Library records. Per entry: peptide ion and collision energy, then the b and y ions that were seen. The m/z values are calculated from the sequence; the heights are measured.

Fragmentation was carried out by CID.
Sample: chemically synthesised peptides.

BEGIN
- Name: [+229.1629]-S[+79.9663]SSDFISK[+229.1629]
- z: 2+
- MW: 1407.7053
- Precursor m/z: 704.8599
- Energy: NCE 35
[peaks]
Mz 723.460 Int 100 y4
Mz 686.260 Int 98 b4
Mz 463.308 Int 42 y2
Mz 376.276 Int 39 y1
Mz 1012.551 Int 37 y7
Mz 576.392 Int 23 y3
Mz 946.412 Int 23 b6
Mz 838.487 Int 18 y5
Mz 397.169 Int 15 b1
Mz 925.519 Int 12 y6
Mz 833.328 Int 11 b5
Mz 484.201 Int 5 b2
Mz 571.233 Int 5 b3
Mz 506.779 Int 4 y7²⁺
Mz 1033.444 Int 4 b7
END

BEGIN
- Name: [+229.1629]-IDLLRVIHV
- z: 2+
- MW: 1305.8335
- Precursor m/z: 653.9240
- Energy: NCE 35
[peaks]
Mz 595.385 Int 100 b8²⁺
Mz 458.281 Int 35 b2
Mz 849.567 Int 33 y7
Mz 964.594 Int 14 y8
Mz 1052.703 Int 13 b7
Mz 526.855 Int 12 b7²⁺
Mz 623.399 Int 11 y5
Mz 470.313 Int 10 b6²⁺
Mz 343.254 Int 8 b1
Mz 571.365 Int 8 b3
Mz 255.145 Int 7 y2
Mz 420.779 Int 7 b5²⁺
Mz 736.483 Int 5 y6
Mz 684.449 Int 4 b4
Mz 840.550 Int 4 b5
Mz 368.229 Int 2 y3
Mz 467.298 Int 2 y4
Mz 939.619 Int 2 b6
END

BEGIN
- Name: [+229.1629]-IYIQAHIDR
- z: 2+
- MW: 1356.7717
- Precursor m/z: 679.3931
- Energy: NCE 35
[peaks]
Mz 1183.667 Int 100 b8
Mz 1015.532 Int 94 y8
Mz 619.402 Int 55 b3
Mz 478.282 Int 54 b6²⁺
Mz 818.497 Int 54 b5
Mz 592.337 Int 52 b8²⁺
Mz 343.254 Int 43 b1
Mz 955.556 Int 39 b6
Mz 506.318 Int 35 b2
Mz 747.460 Int 35 b4
Mz 852.469 Int 34 y7
Mz 611.326 Int 32 y5
Mz 1068.640 Int 27 b7
Mz 739.385 Int 24 y6
Mz 534.824 Int 15 b7²⁺
Mz 540.289 Int 13 y4
Mz 403.230 Int 12 y3
Mz 290.146 Int 5 y2
Mz 508.270 Int 2 y8²⁺
Mz 306.167 Int 1 y5²⁺
Mz 370.196 Int 1 y6²⁺
END

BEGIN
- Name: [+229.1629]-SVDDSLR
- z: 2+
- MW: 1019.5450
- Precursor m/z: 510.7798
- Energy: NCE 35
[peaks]
Mz 646.325 Int 100 b4
Mz 375.235 Int 94 y3
Mz 490.262 Int 66 y4
Mz 531.298 Int 66 b3
Mz 846.441 Int 21 b6
Mz 733.357 Int 16 b5
Mz 175.119 Int 14 y1
Mz 416.271 Int 5 b2
Mz 317.202 Int 4 b1
Mz 704.357 Int 4 y6
Mz 288.203 Int 3 y2
Mz 605.289 Int 3 y5
END

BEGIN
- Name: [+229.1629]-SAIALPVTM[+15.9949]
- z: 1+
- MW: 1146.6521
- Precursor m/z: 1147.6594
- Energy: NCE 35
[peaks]
Mz 685.445 Int 100 b5
Mz 572.361 Int 40 b4
Mz 982.613 Int 22 b8
Mz 881.566 Int 19 b7
Mz 501.323 Int 18 b3
Mz 388.239 Int 7 b2
Mz 463.222 Int 5 y4
Mz 782.497 Int 3 b6
Mz 576.306 Int 2 y5
END

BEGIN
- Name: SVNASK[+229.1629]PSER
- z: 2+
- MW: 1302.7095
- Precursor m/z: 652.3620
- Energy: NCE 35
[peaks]
Mz 559.312 Int 100 y8²⁺
Mz 816.478 Int 84 b6
Mz 488.246 Int 70 y4
Mz 1129.605 Int 55 b9
Mz 502.290 Int 46 y7²⁺
Mz 608.846 Int 27 y9²⁺
Mz 932.536 Int 23 y6
Mz 1117.616 Int 16 y8
Mz 466.772 Int 12 y6²⁺
Mz 845.504 Int 12 y5
Mz 1003.573 Int 12 y7
Mz 423.256 Int 11 y5²⁺
Mz 565.306 Int 10 b9²⁺
Mz 301.151 Int 9 b3
Mz 459.220 Int 8 b5
Mz 372.188 Int 5 b4
Mz 304.162 Int 4 y2
Mz 1000.562 Int 4 b8
Mz 391.194 Int 3 y3
Mz 500.785 Int 2 b8²⁺
Mz 913.530 Int 2 b7
END

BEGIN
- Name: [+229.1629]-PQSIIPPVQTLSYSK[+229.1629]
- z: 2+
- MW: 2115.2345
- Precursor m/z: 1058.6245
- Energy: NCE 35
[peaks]
Mz 1348.767 Int 100 y10
Mz 768.482 Int 76 b5
Mz 655.398 Int 41 b4
Mz 542.314 Int 16 b3
Mz 1461.851 Int 16 y11
Mz 713.403 Int 6 y4
Mz 455.282 Int 5 b2
Mz 1251.715 Int 5 y9
Mz 376.276 Int 4 y1
Mz 463.308 Int 4 y2
Mz 674.887 Int 4 y10²⁺
Mz 927.535 Int 4 y6
Mz 626.371 Int 3 y3
Mz 1661.968 Int 3 y13
Mz 826.487 Int 2 y5
Mz 865.534 Int 2 b6
Mz 1403.846 Int 2 b11
Mz 1574.936 Int 2 y12
Mz 1490.878 Int 1 b12
END

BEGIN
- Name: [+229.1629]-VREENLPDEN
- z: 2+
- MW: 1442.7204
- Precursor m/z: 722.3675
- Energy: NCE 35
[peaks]
Mz 591.819 Int 100 b8²⁺
Mz 656.341 Int 65 b9²⁺
Mz 970.552 Int 18 b6
Mz 701.310 Int 17 y6
Mz 474.183 Int 10 y4
Mz 485.340 Int 6 b2
Mz 534.306 Int 6 b7²⁺
Mz 614.382 Int 6 b3
Mz 429.238 Int 5 b5²⁺
Mz 857.468 Int 5 b5
Mz 959.395 Int 5 y8
Mz 587.267 Int 4 y5
Mz 743.425 Int 4 b4
Mz 558.252 Int 3 y9²⁺
Mz 1115.496 Int 3 y9
Mz 329.239 Int 2 b1
Mz 377.130 Int 2 y3
Mz 830.353 Int 2 y7
Mz 1182.632 Int 2 b8
END

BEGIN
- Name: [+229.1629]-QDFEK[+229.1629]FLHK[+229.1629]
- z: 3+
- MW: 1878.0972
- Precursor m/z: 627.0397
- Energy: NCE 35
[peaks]
Mz 376.276 Int 100 y1
Mz 473.256 Int 37 b2
Mz 703.932 Int 34 y7²⁺
Mz 513.335 Int 27 y2
Mz 565.876 Int 26 y5²⁺
Mz 683.892 Int 24 b7²⁺
Mz 553.816 Int 17 b5²⁺
Mz 761.445 Int 16 y8²⁺
Mz 752.422 Int 14 b8²⁺
Mz 749.367 Int 9 b4
Mz 358.229 Int 6 b1
Mz 773.487 Int 6 y4
Mz 1106.625 Int 3 b5
Mz 257.171 Int 2 y2²⁺
Mz 188.642 Int 1 y1²⁺
Mz 313.713 Int 1 y3²⁺
Mz 1253.693 Int 1 b6
Mz 1366.777 Int 1 b7
END

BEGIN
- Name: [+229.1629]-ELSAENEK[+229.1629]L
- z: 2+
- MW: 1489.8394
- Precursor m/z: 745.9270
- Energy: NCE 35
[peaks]
Mz 680.380 Int 100 b8²⁺
Mz 1019.557 Int 17 y7
Mz 359.213 Int 15 b1
Mz 489.360 Int 13 y2
Mz 1002.494 Int 12 b7
Mz 1132.641 Int 12 y8
Mz 732.445 Int 11 y4
Mz 472.297 Int 10 b2
Mz 559.329 Int 9 b3
Mz 759.409 Int 9 b5
Mz 630.366 Int 8 b4
Mz 932.525 Int 8 y6
Mz 861.488 Int 7 y5
Mz 618.402 Int 5 y3
Mz 873.452 Int 5 b6
Mz 431.248 Int 3 y5²⁺
Mz 466.766 Int 1 y6²⁺
END

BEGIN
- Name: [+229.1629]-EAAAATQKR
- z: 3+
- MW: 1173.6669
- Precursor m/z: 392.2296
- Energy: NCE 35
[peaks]
Mz 501.287 Int 100 b3
Mz 572.324 Int 60 b4
Mz 500.785 Int 45 b8²⁺
Mz 532.320 Int 42 y4
Mz 175.119 Int 36 y1
Mz 431.272 Int 30 y3
Mz 266.664 Int 22 y4²⁺
Mz 430.250 Int 21 b2
Mz 603.357 Int 21 y5
Mz 643.361 Int 21 b5
Mz 303.214 Int 20 y2
Mz 337.701 Int 17 y6²⁺
Mz 302.182 Int 16 y5²⁺
Mz 359.213 Int 16 b1
Mz 674.394 Int 5 y6
Mz 408.738 Int 4 y8²⁺
Mz 216.140 Int 2 y3²⁺
Mz 744.409 Int 2 b6
Mz 872.468 Int 1 b7
END

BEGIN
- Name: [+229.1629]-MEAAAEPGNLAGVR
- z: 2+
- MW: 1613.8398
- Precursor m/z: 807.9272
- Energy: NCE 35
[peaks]
Mz 783.447 Int 100 y8
Mz 832.407 Int 73 b6
Mz 703.365 Int 34 b5
Mz 1125.601 Int 30 y12
Mz 632.328 Int 29 b4
Mz 490.253 Int 28 b2
Mz 983.527 Int 23 y10
Mz 1054.564 Int 22 y11
Mz 561.290 Int 21 b3
Mz 1254.644 Int 18 y13
Mz 912.490 Int 13 y9
Mz 361.211 Int 10 b1
Mz 1440.735 Int 6 b13
Mz 1100.524 Int 5 b9
Mz 1213.608 Int 4 b10
Mz 1284.646 Int 4 b11
Mz 1341.667 Int 3 b12
Mz 402.246 Int 2 y4
Mz 515.330 Int 2 y5
Mz 629.373 Int 2 y6
Mz 686.394 Int 2 y7
Mz 986.481 Int 2 b8
Mz 929.460 Int 1 b7
END

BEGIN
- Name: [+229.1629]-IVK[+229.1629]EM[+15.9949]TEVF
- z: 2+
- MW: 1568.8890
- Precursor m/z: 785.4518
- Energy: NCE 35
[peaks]
Mz 702.912 Int 100 b8²⁺
Mz 653.378 Int 58 b7²⁺
Mz 464.815 Int 11 b4²⁺
Mz 343.254 Int 5 b1
Mz 588.857 Int 5 b6²⁺
Mz 1227.649 Int 5 y8
END

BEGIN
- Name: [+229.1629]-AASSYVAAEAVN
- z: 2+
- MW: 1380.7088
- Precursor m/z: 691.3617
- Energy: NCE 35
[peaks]
Mz 950.514 Int 100 b8
Mz 808.440 Int 80 b6
Mz 1079.557 Int 80 b9
Mz 1150.594 Int 80 b10
Mz 574.283 Int 60 y6
Mz 673.352 Int 60 y7
Mz 879.477 Int 60 b7
Mz 303.166 Int 20 y3
Mz 432.209 Int 20 y4
Mz 503.246 Int 20 y5
Mz 709.372 Int 20 b5
END